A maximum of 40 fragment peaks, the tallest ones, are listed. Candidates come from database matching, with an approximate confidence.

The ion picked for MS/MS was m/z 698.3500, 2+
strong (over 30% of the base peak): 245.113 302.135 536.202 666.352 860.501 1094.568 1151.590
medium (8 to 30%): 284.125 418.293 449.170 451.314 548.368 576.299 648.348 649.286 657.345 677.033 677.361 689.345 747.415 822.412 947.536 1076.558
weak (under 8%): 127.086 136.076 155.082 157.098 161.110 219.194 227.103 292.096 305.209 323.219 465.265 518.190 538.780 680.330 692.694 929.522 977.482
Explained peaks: {"245.113": "y2 +PQ(deam)", "302.135": "y3 +G", "449.170": "y4 +M(ox)", "536.202": "y5 +S", "649.286": "y6 +I", "418.293": "b1 +(itraq8)-I", "648.348": "b3 +DD", "747.415": "b4 +V", "860.501": "b5 +I", "947.536": "b6 +S", "1094.568": "b7 +M(ox)", "1151.590": "b8 +G", "227.103": "y2-H2O", "284.125": "y3-H2O", "518.190": "y5-H2O", "929.522": "b6-H2O", "1076.558": "b7-H2O", "666.352": "prec-CH4SO++", "689.345": "prec-H2O++", "127.086": "internal GP-CO", "155.082": "internal GP", "292.096": "internal SM(ox)G"}
Top candidate: (itraq8)-IDDVISM(ox)GPQ(deam)
Posterior probability: 98%
Modifications: an iTRAQ 8-plex tag on the N-terminus, oxidation on M7 and deamidation on Q10
Molecular formula: C52[13C]7H98N13[15N]O22S
Theoretical neutral mass: 1394.6906 Da
Precursor mass error: -3.7 ppm
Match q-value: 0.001
Protein: T-complex protein 1 subunit epsilon (PHATRDRAFT_21430, B7G2T8)
Organism: Phaeodactylum tricornutum
Precursor neutral mass: 1394.685 Da
Residues whose order the peaks leave open: P9-Q10

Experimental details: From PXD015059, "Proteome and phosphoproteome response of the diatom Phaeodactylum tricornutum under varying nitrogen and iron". This one is from Phaeodactylum tricornutum. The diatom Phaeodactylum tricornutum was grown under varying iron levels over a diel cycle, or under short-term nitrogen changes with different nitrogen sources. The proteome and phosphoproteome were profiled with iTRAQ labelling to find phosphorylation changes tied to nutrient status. Conditions of this sample: material: cells. The sample was digested using trypsin. Instrument used: LTQ Orbitrap Velos.